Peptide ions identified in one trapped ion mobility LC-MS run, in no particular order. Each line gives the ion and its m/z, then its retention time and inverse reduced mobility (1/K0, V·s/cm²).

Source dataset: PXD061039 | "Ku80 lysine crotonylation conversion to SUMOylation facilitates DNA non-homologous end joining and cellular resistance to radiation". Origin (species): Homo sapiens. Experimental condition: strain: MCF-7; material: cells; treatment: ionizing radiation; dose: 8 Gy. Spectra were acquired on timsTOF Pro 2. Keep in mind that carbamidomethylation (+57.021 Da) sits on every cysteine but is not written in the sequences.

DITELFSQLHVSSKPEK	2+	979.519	55.5	1.275
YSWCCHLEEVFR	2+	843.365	48.0	1.107
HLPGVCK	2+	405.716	1.1	0.780
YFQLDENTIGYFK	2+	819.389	60.7	1.085
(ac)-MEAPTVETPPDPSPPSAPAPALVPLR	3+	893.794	76.7	0.979
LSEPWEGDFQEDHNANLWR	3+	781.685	52.3	0.939
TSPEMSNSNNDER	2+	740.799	0.1	0.963
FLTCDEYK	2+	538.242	16.2	0.891
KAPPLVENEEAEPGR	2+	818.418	11.1	1.043
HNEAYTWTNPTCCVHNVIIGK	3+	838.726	40.5	1.020
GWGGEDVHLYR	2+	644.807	24.4	0.970
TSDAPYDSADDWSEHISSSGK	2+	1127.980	30.1	1.226
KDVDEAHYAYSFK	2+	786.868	13.6	1.034
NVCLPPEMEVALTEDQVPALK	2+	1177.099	76.2	1.275
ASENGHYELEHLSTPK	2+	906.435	13.0	1.146
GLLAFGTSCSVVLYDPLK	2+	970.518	79.2	1.204
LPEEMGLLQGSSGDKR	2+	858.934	30.5	1.150
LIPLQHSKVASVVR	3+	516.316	31.9	0.824
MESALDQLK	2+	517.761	23.3	0.864
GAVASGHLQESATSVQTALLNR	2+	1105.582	37.0	1.262
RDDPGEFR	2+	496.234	2.9	0.853
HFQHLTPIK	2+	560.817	7.2	0.902